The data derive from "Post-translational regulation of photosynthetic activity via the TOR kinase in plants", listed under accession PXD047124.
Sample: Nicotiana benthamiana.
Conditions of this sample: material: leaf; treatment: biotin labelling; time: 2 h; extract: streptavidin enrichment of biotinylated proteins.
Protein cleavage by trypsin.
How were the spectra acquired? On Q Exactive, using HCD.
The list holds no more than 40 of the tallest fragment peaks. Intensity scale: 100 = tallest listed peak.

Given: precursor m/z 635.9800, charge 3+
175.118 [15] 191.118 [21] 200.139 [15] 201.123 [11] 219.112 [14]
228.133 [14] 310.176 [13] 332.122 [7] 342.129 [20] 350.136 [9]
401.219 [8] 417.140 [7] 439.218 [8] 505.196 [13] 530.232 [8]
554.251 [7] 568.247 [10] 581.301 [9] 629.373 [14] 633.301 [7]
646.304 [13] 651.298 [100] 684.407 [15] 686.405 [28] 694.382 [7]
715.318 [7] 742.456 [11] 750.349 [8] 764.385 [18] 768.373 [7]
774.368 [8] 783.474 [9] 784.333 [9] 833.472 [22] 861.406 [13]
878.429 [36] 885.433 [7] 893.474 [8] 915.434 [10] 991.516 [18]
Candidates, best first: {"FSFADFSLLNLPDEYK": "fair, 75%", "FAFSDFSLLNLPDEYK": "speculative, 10%"}
Observed mass: 1904.918 Da
Fragment annotation for the leading candidate: 191.118 [FA-CO internal] | 200.139 [LN-CO internal] | 201.123 [SL internal] | 219.112 [FA internal] | 228.133 [LN internal] | 310.176 [y(2)] | 342.129 [PDE internal] | 350.136 [DFS internal] | 439.218 [y(3)] | 505.196 [PDEY internal] | 554.251 [y(4)] | 568.247 [b(5)] | 633.301 [y(5)-H2O] | 651.298 [y(5)] | 715.318 [b(6)] | 764.385 [y(6)] | 784.333 [b(7)-H2O] | 861.406 [y(7)-NH3] | 878.429 [y(7)] | 915.434 [b(8)] | 991.516 [y(8)]